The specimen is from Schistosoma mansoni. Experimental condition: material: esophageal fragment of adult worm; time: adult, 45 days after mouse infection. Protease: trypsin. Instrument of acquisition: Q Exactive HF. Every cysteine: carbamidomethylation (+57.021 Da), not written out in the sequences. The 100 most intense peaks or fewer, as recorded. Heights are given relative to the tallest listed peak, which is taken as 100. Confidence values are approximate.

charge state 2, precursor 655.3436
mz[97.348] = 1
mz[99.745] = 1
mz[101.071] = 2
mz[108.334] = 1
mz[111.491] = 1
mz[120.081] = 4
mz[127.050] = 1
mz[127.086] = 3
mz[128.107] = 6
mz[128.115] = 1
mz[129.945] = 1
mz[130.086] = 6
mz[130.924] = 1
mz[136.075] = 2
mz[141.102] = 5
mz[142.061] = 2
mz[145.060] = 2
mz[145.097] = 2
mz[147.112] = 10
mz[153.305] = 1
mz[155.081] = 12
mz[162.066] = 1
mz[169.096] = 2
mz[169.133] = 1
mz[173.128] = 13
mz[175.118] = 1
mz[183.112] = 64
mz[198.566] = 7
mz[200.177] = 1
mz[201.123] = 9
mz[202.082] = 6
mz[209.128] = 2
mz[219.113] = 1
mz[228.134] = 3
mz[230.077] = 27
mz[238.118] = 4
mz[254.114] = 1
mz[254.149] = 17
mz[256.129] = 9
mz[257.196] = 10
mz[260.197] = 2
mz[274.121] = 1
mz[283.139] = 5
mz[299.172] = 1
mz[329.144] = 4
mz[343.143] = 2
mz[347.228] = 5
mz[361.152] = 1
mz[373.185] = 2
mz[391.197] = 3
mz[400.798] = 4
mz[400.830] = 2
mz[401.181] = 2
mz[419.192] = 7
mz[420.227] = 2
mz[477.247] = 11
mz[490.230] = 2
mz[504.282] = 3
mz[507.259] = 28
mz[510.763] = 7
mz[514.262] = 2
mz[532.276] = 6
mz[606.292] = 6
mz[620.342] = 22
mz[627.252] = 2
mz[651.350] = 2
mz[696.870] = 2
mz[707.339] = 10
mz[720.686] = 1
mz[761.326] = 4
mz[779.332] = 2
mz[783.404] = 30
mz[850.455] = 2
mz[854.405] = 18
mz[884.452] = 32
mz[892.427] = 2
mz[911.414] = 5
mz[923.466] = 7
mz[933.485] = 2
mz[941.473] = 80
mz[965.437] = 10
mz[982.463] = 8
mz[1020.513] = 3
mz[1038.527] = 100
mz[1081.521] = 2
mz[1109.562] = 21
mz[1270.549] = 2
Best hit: VTAPGTYICSLK 0.99
Theoretical neutral mass: 1308.6748 Da
Error: -1.6 ppm
Cleavages seen: 10 of 11
Neutral mass: 1308.673 Da
Residues whose order the peaks leave open: V1-T2
Fragment annotation: y9 1038.527, y8 941.473, b2-H2O 183.112, y7 884.452, y6 783.404, y4 507.259, y5 620.342, y10 1109.562, b3-H2O 254.149, a2 173.128, int PG 155.081, y1 147.112, b2 201.123, int PGT 256.129, y9-H2O++ 510.763, y8-H2O 923.466, int PGTY 419.192, int PGTYI 532.276, y1-NH3 130.086, int AP-CO 141.102, y3 347.228, int PGT-H2O 238.118, int PG-CO 127.086, y9-H2O 1020.513, y2 260.197, int AP 169.096, immonium Y 136.075, y4-NH3 490.230, int ICS-H2O 343.143, int ICS 361.152, int IC 274.121